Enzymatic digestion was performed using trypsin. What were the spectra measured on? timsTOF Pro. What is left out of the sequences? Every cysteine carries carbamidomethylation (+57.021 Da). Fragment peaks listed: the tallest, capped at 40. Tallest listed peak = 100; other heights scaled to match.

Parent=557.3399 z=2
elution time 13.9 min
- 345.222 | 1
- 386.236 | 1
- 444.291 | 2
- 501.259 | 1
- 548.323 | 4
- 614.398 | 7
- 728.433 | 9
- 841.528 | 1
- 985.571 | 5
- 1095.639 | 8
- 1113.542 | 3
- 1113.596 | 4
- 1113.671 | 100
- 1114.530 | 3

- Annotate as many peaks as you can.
  345.222 = y3; 444.291 = y4; 614.398 = y6; 728.433 = y7; 841.528 = y8; 985.571 = y10; 386.236 = b4; 548.323 = precursor-H2O++; 1113.671 = precursor

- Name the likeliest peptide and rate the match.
  * KGSINGLVLGR (0.99)